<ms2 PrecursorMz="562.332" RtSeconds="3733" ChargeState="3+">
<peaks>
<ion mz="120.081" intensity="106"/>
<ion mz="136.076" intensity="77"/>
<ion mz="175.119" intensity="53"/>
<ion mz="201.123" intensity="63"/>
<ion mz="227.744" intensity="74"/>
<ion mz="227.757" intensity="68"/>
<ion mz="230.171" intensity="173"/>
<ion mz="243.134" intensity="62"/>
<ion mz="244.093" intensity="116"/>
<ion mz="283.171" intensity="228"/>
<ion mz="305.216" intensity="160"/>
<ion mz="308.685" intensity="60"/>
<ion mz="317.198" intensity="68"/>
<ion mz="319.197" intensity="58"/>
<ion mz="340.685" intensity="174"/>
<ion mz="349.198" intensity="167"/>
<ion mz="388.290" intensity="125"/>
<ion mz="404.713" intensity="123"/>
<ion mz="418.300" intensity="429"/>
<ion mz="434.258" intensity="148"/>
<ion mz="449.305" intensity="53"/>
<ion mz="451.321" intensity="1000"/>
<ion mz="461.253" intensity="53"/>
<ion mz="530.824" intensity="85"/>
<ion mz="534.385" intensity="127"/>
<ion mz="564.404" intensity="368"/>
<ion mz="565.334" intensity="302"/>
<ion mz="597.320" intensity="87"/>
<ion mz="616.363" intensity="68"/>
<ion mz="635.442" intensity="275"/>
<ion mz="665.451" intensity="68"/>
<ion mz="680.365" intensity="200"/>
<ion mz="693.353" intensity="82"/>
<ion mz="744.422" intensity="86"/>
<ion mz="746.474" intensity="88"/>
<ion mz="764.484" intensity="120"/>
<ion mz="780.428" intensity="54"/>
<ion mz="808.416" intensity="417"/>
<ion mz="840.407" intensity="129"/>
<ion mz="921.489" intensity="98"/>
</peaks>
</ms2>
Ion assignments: int. LE (243.134), int. DQ (244.093), cleaved tag (305.216), b1 (418.300), y1 (451.321), y2 (564.404), b2 (565.334), b3-CH4SO (616.363), y3 (635.442), b3 (680.365), b4-CH4SO (744.422), y4-H2O (746.474), y4 (764.484), a4 (780.428), b4 (808.416)
Putative peptide: [+304.2071]-LM[+15.9949]DQLEALK[+304.2071]
P(correct): 99%
PTMs: a TMTpro tag on the N-terminus, oxidation on M2 and a TMTpro tag on K9
Formula: C62[13C]14H131N13[15N]4O22S
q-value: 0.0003
Protein: Vacuolar protein sorting-associated protein VTA1 homolog (VTA1, Q9NP79)
Location: 63-71
Species: Homo sapiens
Order not fixed by the main ion series: none

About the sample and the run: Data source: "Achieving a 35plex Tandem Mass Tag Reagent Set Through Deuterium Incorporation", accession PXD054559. Sampled organism(s): Homo sapiens. Sample conditions: material: cells. Protease: trypsin. Fragmented by HCD.